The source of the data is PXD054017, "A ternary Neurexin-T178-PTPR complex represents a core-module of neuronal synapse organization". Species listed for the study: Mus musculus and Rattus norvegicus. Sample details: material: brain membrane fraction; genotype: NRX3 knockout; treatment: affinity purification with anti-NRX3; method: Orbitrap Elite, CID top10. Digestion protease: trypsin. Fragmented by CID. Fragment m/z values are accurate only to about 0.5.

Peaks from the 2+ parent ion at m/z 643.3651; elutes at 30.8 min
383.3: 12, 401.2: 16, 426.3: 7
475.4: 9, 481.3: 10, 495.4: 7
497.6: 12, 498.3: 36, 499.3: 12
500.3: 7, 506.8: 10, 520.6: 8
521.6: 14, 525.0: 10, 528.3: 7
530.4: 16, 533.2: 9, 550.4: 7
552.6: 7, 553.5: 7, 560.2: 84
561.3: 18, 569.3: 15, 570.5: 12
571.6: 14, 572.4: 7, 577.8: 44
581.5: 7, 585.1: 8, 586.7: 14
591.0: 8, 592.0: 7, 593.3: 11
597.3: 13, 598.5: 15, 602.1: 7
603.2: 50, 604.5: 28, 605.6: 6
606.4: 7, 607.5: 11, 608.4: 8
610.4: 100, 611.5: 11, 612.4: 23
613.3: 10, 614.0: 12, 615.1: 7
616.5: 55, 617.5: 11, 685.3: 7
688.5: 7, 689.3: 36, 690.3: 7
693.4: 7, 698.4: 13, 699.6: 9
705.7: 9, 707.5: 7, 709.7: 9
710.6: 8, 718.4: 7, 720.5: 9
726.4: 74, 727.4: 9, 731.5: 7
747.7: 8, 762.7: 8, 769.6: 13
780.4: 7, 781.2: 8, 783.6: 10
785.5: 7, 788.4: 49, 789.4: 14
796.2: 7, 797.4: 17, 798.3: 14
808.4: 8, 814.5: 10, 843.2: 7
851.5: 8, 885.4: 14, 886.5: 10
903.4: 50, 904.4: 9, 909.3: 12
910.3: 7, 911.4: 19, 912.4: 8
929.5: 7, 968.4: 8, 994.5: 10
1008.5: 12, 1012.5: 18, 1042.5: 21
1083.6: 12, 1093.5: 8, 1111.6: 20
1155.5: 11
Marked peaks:
560.2: y5
689.3: y6 +E
788.4: y7 +V
903.4: y8 +D
530.4: y9++ +R
383.3: b3 +ILR
498.3: b4 +D
597.3: b5 +V
726.4: b6 +E
797.4: b7 +A
911.4: b8 +N
1012.5: b9 +T
1111.6: b10 +V
885.4: y8-H2O
1042.5: y9-NH3
481.3: b4-NH3
780.4: b7-NH3
994.5: b9-H2O
1093.5: b10-H2O
499.3: b4 iso1
561.3: y5 iso1
690.3: y6 iso1
727.4: b6 iso1
789.4: y7 iso1
904.4: y8 iso1
912.4: b8 iso1
Shortlist:
1) ILRDVEANTVR (confidence 99%)
Mods: none
Chemical formula: C54H96N18O18
Bonds covered: 9 of 10
Order not shown by the fragments: none